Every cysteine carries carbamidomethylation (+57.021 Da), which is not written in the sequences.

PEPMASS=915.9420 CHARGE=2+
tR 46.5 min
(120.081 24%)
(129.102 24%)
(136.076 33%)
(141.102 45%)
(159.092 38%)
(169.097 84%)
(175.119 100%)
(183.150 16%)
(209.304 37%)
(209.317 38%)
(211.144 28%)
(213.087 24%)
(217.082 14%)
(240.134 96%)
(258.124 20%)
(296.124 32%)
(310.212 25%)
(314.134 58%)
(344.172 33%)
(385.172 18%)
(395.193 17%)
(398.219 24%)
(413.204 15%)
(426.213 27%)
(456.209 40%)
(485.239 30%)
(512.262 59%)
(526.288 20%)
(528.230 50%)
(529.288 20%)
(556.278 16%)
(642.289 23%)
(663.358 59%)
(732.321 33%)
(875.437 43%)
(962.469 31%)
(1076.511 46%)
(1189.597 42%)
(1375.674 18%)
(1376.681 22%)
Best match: TDPAAWLNSPDGANFVR
Certainty: 99%
Other contenders: none
Modifications: none
Monoisotopic mass: 1829.8697 Da
Backbone bonds with an ion: 10 of 16
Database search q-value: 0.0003
Observed mass: 1829.869 Da
Order taken from the database: T1-D2, P10-D11, G12-V16
Fragment assignments: 175.119 y1; 663.358 y6; 875.437 y8; 962.469 y9; 1076.511 y10; 1189.597 y11; 1375.674 y12; 217.082 b2; 314.134 b3; 385.172 b4; 456.209 b5; 642.289 b6; 296.124 b3-H2O; 141.102 int. PA-CO; 169.097 int. PA; 213.087 int. DP; 240.134 int. PAA; 258.124 int. AW; 426.213 int. PAAW; 120.081 immonium F; 159.092 immonium W; 1376.681 y12 isotope

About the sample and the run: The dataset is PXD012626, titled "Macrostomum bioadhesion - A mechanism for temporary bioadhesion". Sample source (organism): Macrostomum lignano. The sample: strain: DV1. The sample was digested using trypsin. MS/MS on Q Exactive, fragmentation by HCD.